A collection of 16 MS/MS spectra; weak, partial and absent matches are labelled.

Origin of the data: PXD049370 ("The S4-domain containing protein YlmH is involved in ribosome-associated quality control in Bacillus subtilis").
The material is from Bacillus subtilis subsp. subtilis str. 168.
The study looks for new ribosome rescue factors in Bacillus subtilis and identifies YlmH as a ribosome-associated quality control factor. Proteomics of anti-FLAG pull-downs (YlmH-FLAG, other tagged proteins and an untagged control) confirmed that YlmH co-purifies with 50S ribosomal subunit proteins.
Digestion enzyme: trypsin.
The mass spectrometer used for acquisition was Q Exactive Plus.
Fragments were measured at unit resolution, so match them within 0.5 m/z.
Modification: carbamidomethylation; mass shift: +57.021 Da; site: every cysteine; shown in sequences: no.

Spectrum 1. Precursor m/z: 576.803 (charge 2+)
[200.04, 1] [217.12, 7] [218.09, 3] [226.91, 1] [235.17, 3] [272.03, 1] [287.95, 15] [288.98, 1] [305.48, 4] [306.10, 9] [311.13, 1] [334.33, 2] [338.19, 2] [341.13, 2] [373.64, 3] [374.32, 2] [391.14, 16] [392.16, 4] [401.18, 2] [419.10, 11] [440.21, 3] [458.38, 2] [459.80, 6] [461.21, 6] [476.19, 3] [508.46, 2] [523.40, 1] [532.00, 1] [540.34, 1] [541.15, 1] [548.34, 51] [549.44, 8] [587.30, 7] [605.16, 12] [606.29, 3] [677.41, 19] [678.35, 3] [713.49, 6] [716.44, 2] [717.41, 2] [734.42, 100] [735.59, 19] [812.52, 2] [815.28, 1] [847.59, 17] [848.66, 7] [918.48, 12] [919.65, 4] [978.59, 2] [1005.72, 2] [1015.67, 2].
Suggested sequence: SFAIEKSNTR
ID confidence: 40%
Could also be: SAFIEKSNTR - 35%
The peaks leave doubt about the order of one residue pair.
Fragment matches (best match):
217.12 b2-H2O
235.17 b2
287.95 b3-H2O
306.10 b3
391.14 a4
419.10 b4
459.80 y8++
548.34 b5
549.44 b5 iso1
587.30 y5-H2O
605.16 y5
606.29 y5 iso1
734.42 y6
735.59 y6 iso1
847.59 y7
848.66 y7 iso1
918.48 y8
919.65 y8 iso1

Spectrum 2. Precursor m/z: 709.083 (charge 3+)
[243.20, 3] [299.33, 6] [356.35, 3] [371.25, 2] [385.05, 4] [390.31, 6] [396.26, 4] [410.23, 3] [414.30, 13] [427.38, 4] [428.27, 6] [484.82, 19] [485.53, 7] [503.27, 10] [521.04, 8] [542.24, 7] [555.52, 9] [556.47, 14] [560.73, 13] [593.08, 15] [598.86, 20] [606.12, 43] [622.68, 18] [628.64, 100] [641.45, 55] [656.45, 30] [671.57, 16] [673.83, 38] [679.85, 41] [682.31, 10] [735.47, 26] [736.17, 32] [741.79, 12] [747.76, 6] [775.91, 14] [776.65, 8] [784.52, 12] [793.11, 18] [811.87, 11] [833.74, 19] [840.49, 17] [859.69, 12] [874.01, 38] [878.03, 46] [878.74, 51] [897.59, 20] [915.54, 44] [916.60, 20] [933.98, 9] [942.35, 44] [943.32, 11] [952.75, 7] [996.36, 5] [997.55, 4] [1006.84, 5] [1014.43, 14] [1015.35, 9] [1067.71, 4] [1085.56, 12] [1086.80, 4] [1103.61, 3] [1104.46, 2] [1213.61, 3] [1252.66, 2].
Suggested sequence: no reliable match

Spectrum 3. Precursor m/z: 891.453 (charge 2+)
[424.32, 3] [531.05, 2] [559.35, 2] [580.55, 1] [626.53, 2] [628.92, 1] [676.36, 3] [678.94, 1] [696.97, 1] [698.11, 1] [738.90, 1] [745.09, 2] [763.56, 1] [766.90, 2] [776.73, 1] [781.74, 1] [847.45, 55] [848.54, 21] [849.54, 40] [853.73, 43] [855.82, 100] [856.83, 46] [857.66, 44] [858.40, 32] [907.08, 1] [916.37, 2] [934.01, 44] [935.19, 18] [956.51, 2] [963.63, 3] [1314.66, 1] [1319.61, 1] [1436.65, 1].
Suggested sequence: none found

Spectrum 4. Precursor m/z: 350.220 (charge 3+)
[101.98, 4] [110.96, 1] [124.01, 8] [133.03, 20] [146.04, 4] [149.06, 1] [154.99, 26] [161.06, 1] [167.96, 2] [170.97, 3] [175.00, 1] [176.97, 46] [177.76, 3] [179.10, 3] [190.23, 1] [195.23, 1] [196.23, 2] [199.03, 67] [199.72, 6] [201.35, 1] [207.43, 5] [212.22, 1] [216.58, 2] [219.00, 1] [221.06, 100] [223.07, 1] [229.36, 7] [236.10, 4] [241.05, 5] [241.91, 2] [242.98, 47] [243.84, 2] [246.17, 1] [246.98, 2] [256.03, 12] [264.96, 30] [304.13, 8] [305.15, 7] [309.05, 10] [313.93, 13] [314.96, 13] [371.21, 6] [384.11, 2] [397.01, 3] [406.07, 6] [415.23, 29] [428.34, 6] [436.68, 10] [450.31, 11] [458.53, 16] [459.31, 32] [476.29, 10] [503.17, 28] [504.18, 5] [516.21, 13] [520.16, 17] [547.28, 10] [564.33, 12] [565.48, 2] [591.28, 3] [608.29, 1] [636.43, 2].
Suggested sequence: unknown

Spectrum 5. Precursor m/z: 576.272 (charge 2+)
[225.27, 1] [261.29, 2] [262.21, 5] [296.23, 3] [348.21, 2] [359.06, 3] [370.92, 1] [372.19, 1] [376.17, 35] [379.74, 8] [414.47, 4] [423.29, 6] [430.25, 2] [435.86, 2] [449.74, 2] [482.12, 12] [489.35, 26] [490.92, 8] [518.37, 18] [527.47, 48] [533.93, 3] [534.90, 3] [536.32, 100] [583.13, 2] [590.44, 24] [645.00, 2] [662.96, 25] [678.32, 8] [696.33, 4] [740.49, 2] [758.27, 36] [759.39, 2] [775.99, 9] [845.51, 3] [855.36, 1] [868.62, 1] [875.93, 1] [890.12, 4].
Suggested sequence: no reliable match

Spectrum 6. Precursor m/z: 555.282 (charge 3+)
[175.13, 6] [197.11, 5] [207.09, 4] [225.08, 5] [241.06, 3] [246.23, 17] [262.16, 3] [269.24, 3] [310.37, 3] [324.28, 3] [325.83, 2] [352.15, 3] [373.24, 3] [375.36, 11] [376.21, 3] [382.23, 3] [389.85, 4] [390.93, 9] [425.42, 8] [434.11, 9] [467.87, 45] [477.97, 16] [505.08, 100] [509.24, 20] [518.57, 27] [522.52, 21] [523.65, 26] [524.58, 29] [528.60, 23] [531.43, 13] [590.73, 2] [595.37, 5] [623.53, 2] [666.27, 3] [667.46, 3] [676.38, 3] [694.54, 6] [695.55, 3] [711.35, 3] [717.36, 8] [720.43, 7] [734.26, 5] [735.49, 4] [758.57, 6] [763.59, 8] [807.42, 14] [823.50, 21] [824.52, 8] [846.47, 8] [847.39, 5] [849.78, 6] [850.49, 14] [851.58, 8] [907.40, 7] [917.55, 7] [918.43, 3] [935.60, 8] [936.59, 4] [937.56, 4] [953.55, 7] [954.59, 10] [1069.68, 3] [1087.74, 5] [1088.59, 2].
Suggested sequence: not identified

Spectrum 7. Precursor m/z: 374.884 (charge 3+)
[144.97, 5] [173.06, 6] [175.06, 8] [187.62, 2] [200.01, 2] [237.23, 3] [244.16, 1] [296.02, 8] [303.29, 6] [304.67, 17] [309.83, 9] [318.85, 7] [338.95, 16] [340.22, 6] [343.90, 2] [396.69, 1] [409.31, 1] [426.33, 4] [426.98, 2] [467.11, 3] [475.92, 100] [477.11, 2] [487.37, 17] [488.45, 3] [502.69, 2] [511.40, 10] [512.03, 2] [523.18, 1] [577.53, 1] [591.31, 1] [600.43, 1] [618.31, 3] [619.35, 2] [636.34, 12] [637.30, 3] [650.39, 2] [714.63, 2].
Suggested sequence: no reliable match

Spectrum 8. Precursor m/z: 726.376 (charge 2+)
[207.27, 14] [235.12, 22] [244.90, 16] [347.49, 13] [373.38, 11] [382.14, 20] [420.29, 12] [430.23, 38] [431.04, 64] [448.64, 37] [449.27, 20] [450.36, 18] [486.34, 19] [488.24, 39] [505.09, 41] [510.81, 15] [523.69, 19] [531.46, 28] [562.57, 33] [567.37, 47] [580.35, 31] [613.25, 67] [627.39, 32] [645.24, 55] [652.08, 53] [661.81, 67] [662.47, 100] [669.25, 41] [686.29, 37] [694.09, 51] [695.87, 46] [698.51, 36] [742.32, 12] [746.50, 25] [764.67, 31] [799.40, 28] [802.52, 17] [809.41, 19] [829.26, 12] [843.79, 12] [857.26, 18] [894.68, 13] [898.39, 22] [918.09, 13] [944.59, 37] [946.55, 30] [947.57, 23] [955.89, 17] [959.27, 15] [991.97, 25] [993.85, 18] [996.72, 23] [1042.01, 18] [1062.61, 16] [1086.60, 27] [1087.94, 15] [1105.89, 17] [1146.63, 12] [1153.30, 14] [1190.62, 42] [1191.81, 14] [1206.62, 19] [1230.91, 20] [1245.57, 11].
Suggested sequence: no confident match

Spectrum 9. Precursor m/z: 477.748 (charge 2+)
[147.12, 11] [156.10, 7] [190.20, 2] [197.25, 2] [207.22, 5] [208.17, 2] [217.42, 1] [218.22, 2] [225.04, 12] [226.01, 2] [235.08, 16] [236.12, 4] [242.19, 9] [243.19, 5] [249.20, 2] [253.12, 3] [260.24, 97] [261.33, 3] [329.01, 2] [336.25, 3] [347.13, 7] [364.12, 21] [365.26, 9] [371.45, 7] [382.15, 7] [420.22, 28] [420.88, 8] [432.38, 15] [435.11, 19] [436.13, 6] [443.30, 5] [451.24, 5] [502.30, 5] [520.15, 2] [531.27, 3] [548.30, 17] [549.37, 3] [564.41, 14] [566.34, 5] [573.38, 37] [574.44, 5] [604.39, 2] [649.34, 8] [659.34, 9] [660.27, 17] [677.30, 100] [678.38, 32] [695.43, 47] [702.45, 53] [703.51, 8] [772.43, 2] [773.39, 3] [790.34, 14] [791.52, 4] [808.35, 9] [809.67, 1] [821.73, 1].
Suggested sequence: unknown

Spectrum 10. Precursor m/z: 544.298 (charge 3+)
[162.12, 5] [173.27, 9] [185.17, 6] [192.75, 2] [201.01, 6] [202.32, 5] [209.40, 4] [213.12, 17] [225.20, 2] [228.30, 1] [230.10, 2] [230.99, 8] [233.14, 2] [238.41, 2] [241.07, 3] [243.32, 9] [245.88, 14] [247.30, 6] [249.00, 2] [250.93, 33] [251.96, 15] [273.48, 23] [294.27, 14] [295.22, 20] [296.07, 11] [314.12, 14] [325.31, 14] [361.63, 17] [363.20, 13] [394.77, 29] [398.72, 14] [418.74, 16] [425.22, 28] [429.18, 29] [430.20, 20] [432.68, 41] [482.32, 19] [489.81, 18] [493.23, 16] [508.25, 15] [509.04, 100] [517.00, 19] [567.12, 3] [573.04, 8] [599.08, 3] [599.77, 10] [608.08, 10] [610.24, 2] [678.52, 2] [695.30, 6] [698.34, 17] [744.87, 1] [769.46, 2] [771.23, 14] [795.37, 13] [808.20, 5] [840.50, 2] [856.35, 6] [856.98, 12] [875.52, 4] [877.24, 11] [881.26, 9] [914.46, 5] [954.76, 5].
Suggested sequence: no confident match

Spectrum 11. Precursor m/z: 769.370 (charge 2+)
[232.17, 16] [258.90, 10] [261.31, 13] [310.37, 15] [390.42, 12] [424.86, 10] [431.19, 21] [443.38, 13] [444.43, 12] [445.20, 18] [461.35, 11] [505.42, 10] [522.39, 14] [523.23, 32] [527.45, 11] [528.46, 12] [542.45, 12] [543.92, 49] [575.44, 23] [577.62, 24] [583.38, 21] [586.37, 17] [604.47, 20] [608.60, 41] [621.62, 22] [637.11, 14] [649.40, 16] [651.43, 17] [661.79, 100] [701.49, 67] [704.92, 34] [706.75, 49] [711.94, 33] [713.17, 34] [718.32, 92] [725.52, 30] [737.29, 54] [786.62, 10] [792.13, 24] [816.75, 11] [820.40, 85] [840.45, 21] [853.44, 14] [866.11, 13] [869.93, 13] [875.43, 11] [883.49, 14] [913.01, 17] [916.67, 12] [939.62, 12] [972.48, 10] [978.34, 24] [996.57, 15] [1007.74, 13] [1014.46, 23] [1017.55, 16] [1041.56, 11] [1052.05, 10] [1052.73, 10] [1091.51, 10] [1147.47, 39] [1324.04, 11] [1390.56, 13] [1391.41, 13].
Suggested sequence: not identified

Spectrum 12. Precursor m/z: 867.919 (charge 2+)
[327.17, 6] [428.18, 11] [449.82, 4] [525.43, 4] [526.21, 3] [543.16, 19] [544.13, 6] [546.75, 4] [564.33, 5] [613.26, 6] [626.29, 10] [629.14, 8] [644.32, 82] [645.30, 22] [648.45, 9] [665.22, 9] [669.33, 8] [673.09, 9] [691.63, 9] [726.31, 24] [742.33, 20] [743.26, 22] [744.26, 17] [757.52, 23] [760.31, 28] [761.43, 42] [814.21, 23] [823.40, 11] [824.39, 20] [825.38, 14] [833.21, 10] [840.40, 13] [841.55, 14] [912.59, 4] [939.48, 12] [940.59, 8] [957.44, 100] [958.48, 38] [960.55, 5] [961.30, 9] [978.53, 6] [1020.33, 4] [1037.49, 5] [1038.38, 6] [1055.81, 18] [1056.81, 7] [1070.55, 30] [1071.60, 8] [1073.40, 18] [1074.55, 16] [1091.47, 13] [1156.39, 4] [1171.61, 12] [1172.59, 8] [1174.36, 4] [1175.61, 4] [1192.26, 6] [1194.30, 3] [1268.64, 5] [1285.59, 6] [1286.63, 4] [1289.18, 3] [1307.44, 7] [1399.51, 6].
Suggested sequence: no peptide assigned

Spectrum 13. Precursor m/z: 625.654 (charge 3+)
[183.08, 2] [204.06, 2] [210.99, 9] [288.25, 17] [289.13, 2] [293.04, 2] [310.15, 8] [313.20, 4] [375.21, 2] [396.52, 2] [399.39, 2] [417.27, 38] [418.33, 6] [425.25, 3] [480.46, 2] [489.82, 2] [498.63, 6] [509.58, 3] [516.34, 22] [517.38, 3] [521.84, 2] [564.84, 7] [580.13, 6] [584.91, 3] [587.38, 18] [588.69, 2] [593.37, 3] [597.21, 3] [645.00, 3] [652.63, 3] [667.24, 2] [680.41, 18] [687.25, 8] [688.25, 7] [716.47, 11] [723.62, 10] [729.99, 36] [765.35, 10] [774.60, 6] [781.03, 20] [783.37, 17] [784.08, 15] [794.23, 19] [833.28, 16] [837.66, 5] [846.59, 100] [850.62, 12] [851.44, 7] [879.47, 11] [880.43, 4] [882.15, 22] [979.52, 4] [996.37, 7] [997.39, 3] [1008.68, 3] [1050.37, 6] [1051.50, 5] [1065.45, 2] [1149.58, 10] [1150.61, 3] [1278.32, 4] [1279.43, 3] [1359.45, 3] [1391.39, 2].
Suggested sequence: no confident match

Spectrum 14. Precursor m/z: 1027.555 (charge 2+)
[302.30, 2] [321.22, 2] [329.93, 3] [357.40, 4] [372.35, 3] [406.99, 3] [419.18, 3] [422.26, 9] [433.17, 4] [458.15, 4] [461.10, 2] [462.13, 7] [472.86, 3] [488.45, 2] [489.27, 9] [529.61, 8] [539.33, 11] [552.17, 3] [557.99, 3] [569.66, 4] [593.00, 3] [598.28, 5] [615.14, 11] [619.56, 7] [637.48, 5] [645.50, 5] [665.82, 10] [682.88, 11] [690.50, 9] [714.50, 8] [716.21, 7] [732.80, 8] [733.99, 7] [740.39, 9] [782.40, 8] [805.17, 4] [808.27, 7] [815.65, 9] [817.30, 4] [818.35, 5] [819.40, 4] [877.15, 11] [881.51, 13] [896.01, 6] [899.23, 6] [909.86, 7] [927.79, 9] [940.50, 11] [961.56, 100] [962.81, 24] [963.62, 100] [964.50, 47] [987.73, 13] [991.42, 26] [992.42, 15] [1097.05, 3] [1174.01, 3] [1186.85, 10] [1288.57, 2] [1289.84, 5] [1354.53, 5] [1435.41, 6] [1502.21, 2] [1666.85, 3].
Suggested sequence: not identified

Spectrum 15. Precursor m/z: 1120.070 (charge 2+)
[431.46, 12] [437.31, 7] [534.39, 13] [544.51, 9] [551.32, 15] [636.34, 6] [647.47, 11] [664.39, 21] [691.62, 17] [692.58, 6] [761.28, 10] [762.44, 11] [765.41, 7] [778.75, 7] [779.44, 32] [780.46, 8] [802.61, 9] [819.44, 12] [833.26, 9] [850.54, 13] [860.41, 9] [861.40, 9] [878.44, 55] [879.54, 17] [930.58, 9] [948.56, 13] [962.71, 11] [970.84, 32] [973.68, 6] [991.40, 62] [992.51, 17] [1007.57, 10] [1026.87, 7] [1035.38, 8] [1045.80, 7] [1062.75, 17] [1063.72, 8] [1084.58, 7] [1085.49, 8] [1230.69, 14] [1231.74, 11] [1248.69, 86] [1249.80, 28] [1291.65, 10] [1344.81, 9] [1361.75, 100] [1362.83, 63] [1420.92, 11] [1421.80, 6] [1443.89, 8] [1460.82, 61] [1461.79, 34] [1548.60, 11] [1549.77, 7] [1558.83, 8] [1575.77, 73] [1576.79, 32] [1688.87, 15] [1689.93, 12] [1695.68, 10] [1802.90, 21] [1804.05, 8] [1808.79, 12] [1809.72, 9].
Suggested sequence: FKGRFGSQVAVM[Oxidation]HSGLSTGEK
ID confidence: 50%
Fragment matches:
636.34 b5
691.62 y7
692.58 y7 iso1
762.44 b7-H2O
778.75 y8
802.61 y16++
860.41 b16++
1007.57 b9
1045.80 y10-NH3
1062.75 y10
1063.72 y10 iso1
1443.89 b13-H2O

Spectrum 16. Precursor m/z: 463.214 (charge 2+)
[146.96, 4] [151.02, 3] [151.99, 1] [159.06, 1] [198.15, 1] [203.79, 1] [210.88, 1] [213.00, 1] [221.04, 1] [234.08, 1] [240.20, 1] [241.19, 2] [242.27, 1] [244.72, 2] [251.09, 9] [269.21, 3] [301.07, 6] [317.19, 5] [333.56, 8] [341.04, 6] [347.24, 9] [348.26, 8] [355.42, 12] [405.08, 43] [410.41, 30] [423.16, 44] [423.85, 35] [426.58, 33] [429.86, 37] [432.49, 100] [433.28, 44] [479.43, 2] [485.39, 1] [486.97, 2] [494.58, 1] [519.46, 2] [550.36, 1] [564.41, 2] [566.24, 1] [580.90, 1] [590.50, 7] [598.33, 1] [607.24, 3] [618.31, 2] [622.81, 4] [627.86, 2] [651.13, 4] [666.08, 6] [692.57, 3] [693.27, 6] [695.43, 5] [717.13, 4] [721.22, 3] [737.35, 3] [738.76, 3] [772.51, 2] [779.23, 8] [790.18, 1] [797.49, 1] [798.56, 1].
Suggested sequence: unknown